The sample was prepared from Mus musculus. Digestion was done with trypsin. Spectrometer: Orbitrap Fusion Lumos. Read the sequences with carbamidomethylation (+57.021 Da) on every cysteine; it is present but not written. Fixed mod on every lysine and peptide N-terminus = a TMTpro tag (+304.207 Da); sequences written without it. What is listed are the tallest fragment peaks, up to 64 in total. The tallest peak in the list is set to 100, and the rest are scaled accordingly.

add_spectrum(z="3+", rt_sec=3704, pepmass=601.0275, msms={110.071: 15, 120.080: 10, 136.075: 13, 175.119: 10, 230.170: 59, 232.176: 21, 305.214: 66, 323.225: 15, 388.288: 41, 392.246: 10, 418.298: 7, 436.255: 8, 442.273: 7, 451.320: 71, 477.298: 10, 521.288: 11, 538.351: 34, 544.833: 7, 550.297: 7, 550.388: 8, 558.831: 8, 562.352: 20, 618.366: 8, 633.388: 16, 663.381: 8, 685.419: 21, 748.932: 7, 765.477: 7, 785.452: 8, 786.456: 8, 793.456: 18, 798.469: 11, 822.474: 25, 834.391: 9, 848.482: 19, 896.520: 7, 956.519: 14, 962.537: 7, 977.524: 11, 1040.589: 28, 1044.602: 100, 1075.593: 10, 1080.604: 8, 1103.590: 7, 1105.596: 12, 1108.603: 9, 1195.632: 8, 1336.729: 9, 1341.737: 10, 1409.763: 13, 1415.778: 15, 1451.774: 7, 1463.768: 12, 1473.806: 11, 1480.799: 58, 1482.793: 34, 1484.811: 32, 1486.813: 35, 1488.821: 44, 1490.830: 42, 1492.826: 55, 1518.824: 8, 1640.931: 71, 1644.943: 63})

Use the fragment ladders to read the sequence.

The precursor appears at m/z 601.0275 with charge 3+; its neutral mass is 1800.061 Da.

y ladder (C-terminus first), start = water + proton (19.018):
y1 451.320: +432.302 = K(+304.21)
y2 538.351: +87.031 = S
y3 685.419: +147.068 = F
y4 848.482: +163.063 = Y
y5 977.524: +129.042 = E
What is left from the last y ion to MH+: 823.54 = a gap (could be K(+304.21) + S, after taking off the terminal +304.21, in either order)

That gives [823.54 Da]EYFSK; these steps do not settle the rest.

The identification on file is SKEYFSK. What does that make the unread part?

The gap of 823.54 is (tmtpro)-SK(tmtpro), calculated 823.541.
Its calculated mass is 1800.060 Da, and the precursor gives 1800.061.

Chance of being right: 0.99
Peak assignments:
451.320 → y1
538.351 → y2
685.419 → y3
848.482 → y4
977.524 → y5
392.246 → b1
477.298 → b3++
558.831 → b4++
120.080 → immonium F
136.075 → immonium Y
305.214 → whole tag